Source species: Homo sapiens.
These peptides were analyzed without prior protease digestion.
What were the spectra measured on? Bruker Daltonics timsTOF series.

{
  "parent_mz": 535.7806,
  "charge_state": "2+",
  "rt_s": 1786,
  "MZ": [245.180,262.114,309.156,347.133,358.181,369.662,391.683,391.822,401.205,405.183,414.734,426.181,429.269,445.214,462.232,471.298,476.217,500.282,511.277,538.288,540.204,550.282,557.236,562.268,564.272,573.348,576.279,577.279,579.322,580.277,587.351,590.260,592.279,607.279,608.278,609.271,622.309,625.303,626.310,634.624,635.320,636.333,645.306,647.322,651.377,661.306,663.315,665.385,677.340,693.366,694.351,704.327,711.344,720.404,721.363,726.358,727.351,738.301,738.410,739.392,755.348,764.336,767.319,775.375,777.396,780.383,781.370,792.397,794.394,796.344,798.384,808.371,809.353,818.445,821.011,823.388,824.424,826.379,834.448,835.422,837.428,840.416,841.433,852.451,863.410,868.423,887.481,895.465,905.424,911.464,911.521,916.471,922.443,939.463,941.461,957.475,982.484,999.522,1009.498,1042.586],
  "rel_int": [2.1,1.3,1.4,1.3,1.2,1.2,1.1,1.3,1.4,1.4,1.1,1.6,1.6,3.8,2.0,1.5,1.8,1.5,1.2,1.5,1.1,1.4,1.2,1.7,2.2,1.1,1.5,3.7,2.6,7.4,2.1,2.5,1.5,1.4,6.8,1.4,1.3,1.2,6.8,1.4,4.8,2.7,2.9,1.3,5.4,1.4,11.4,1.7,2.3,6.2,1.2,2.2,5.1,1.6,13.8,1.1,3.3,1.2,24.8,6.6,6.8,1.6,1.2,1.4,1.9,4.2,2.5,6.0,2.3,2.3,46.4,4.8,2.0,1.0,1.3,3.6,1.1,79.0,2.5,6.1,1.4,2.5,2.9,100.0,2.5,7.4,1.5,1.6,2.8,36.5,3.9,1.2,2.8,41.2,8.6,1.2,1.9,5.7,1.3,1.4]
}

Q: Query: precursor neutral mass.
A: 1069.547 Da = 2 × (m/z − 1.00728).

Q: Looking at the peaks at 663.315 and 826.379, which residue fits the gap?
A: That is a gap of 163.064, so it matches tyrosine (Y) (residue mass 163.063).

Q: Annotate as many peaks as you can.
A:
* 651.38 = y5
* 738.41 = y6
* 852.45 = y7
* 999.52 = y8
* 576.28 = b5
* 663.32 = b6
* 826.38 = b7
* 939.46 = b8
* 720.40 = y6-H2O
* 834.45 = y7-H2O
* 835.42 = y7-NH3
* 982.48 = y8-NH3
* 645.31 = b6-H2O
* 808.37 = b7-H2O
* 809.35 = b7-NH3
* 405.18 = b7-NH3(2+)
* 922.44 = b8-NH3
* 635.32 = a6
* 798.38 = a7
* 911.46 = a8
* 262.11 = FN internal
* 358.18 = NSR internal
* 445.21 = NSRS internal
* 636.33 = a6+i

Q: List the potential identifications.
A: AFNSRSYLI (confidence 98%)

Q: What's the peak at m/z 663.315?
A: The peak at m/z 663.315 is the ion b6, which here means the first 6 residues (AFNSRS), charge 1+.

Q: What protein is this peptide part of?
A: Zinc finger protein 267 (ZNF267, Q14586), residues 724 to 732.

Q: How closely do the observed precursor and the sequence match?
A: A theoretical m/z of 535.7851 puts the error at -8.4 ppm.

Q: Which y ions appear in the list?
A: y5, y6, y7 and y8.